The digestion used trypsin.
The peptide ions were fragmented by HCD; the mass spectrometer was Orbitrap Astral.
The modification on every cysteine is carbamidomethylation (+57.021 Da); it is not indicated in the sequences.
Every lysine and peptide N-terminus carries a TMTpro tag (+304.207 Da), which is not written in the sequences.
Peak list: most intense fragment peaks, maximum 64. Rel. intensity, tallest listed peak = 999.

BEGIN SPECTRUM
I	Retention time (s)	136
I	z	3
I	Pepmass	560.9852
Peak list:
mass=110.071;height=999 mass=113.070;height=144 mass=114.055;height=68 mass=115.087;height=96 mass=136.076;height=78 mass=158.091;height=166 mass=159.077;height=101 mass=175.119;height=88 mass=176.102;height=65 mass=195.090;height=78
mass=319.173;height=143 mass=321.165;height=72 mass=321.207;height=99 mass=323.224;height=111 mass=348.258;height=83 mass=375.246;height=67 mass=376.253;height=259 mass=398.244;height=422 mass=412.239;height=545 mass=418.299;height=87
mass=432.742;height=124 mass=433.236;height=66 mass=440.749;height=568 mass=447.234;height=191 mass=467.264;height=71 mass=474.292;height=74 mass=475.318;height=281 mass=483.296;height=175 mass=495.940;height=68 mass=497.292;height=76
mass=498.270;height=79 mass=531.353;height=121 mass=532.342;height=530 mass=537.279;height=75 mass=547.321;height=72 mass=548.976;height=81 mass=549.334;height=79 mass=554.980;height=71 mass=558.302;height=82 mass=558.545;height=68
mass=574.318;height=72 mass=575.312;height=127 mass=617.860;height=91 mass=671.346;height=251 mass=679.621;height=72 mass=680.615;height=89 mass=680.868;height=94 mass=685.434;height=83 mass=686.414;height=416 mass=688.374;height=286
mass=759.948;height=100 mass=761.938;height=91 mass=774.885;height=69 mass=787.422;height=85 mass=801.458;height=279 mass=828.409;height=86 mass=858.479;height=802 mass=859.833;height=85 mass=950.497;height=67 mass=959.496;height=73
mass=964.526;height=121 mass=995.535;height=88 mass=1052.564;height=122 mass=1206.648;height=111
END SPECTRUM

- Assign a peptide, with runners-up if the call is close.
  AVGPGHGIQLQSGR [99%]

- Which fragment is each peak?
  imm H: 110.071
y1-NH3: 158.091
y1: 175.119
internal GH: 195.090
y3: 319.173
a1: 348.258
b1: 376.253
b6++: 412.239
b7++: 440.749
y4: 447.234
b2: 475.318
internal IQLQ: 483.296
b8++: 497.292
y9++: 498.270
b3: 532.342
precursor-H2O+++: 554.980
y11++: 575.312
b10++: 617.860
y6-NH3: 671.346
b5: 686.414
y6: 688.374
y7: 801.458
y8: 858.479
y9: 995.535
y10: 1052.564
y12: 1206.648

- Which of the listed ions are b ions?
  b1, b2, b3, b5, b6, b7, b8 and b10.

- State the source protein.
  Sialidase-3 (NEU3, Q9UQ49), residues 160 to 173.

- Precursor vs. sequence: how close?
  Computed m/z 560.9870, giving -3.2 ppm error.